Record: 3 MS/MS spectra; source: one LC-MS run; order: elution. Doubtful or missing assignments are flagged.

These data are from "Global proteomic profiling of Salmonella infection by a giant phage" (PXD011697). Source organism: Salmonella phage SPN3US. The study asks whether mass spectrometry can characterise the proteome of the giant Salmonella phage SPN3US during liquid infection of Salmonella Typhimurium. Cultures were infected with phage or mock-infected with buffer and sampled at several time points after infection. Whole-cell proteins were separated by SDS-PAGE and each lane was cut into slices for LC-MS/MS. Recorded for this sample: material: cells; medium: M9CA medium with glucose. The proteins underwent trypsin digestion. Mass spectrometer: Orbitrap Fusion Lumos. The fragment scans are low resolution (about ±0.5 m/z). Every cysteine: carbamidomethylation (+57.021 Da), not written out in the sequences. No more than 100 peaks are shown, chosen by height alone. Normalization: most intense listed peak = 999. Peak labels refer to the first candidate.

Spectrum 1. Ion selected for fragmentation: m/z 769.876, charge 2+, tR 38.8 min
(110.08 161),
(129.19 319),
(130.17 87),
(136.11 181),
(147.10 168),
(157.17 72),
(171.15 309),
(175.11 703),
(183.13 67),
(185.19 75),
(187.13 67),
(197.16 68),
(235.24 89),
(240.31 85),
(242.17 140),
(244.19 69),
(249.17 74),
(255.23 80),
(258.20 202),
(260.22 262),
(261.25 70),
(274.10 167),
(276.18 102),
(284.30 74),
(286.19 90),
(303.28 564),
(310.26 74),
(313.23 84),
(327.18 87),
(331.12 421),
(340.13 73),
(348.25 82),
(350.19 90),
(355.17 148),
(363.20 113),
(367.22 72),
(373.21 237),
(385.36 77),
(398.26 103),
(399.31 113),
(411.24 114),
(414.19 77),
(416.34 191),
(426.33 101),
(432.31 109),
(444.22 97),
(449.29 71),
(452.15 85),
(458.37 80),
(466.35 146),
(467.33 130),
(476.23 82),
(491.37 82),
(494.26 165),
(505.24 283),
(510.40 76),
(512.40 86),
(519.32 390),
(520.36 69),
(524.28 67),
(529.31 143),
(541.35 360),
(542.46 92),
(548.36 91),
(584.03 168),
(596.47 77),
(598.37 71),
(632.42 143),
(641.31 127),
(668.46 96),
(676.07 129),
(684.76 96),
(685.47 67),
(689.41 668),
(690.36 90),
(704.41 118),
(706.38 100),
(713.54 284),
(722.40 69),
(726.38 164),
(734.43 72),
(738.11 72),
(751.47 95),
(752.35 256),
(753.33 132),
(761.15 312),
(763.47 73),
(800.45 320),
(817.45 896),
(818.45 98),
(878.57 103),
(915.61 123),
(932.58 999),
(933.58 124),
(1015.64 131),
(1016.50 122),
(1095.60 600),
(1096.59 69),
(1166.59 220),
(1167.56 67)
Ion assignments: 175.11 [y1], 303.28 [y2], 432.31 [y3], 519.32 [y4], 632.42 [y5], 689.41 [y6], 817.45 [y7], 932.58 [y8], 1095.60 [y9], 548.36 [y9^2], 1166.59 [y10], 584.03 [y10^2], 641.31 [y11^2], 713.54 [y13^2], 171.15 [b2], 258.20 [b3], 373.21 [b4], 444.22 [b5], 722.40 [b7], 157.17 [y1-H2O], 286.19 [y2-NH3], 414.19 [y3-H2O], 800.45 [y7-NH3], 355.17 [b4-H2O], 426.33 [b5-H2O], 416.34 [a5], 704.41 [b7-H2O or y13-H2O^2], 761.15 [parent-H2O^2], 136.11 [imm Y], 520.36 [y4 isotope], 690.36 [y6 isotope], 818.45 [y7 isotope], 933.58 [y8 isotope], 1096.59 [y9 isotope], 1167.56 [y10 isotope]
Sequence: IGSDAYN(deam)QGLSEKR, probability 95%
Modified residues: deamidation on N7; Calculated monoisotopic mass: 1537.7373 Da

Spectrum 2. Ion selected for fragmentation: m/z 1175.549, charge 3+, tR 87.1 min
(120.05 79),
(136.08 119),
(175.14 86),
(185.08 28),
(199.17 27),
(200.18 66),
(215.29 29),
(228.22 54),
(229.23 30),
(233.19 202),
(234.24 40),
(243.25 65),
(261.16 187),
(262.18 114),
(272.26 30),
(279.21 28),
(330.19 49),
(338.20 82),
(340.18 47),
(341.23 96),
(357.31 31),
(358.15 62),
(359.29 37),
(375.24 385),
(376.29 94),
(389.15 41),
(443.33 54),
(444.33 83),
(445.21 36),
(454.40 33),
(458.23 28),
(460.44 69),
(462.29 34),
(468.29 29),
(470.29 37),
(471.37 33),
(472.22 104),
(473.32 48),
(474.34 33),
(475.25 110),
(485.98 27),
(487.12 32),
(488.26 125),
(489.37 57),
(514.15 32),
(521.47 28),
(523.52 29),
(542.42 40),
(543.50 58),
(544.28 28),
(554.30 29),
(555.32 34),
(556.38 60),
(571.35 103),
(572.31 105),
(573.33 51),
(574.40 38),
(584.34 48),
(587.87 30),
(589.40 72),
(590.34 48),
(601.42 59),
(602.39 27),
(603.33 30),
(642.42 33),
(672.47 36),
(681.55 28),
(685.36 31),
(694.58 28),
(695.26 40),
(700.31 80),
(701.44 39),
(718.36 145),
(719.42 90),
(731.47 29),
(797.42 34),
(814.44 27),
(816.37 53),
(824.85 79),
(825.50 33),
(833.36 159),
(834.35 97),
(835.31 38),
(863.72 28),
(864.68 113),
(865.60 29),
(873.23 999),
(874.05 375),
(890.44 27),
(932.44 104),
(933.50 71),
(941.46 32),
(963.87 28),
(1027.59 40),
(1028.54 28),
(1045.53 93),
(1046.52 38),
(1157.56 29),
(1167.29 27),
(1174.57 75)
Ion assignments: 175.14 [y1], 338.20 [y2], 475.25 [y3], 718.36 [y5], 833.36 [y6], 932.44 [y7], 1045.53 [y8], 873.23 [y14^2], 261.16 [b2], 375.24 [b3], 488.26 [b4], 601.42 [b5], 890.44 [b16^2], 571.35 [y4-H2O], 572.31 [y4-NH3], 700.31 [y5-H2O], 1157.56 [y9-NH3], 358.15 [b3-NH3], 470.29 [b4-H2O], 584.34 [b5-NH3], 941.46 [b8-NH3], 233.19 [a2], 120.05 [imm F], 136.08 [imm Y], 376.29 [b3 isotope], 573.33 [y4-NH3 isotope], 602.39 [b5 isotope], 701.44 [y5-H2O isotope], 834.35 [y6 isotope], 933.50 [y7 isotope], 1046.52 [y8 isotope]
Sequence: LFNLLENNQSQSNGGYPPYN(deam)VELVDENHYR, probability 35% / LFNLLENNQSQSN(deam)GGYPPYNVELVDENHYR, probability 25% / LFNLLEN(deam)NQSQSNGGYPPYNVELVDENHYR, probability 10% / LFNLLENN(deam)QSQSNGGYPPYNVELVDENHYR, probability 10% / something else, probability 20%
The peaks do not settle the modification site.

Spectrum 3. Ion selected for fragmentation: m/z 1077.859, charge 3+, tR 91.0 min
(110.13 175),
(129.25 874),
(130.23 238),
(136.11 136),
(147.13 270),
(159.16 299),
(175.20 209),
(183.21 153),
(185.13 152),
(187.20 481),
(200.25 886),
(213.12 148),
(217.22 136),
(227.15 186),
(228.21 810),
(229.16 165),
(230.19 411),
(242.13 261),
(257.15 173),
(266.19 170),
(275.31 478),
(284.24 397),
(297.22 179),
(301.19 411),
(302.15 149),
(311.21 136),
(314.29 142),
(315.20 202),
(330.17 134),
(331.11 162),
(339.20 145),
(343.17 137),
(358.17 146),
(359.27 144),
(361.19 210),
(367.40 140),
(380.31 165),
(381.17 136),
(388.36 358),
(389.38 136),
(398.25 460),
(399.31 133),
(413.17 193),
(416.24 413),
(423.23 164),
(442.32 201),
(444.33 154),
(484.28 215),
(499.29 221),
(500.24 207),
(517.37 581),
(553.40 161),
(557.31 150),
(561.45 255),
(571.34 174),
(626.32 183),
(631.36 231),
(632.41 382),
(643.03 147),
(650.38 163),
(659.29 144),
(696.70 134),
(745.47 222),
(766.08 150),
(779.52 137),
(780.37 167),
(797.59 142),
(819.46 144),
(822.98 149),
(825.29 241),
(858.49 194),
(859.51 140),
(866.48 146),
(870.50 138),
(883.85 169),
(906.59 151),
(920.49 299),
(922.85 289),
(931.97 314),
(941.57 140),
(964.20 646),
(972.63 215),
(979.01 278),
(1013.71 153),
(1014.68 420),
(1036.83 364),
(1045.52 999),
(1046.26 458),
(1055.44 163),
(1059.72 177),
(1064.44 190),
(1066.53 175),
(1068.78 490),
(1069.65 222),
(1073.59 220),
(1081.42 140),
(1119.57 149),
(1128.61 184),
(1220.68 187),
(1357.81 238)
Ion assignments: 147.13 [y1], 284.24 [y2], 484.28 [y4], 631.36 [y5], 1066.53 [y9], 866.48 [y15^2], 1128.61 [y20^2], 187.20 [b2], 301.19 [b3], 416.24 [b4], 517.37 [b5], 129.25 [y1-H2O], 266.19 [y2-H2O], 398.25 [b4-H2O], 499.29 [b5-H2O], 159.16 [a2], 413.17 [y3 or y7^2], 110.13 [imm H], 399.31 [b4-H2O isotope]
Sequence: DANDTGSTDVQVALLTAQ(deam)INHLQGHFAEHK, probability 50% / DANDTGSTDVQVALLTAQIN(deam)HLQGHFAEHK, probability 25% / DANDTGSTDVQ(deam)VALLTAQINHLQGHFAEHK, probability 15%
The peaks do not settle the modification site.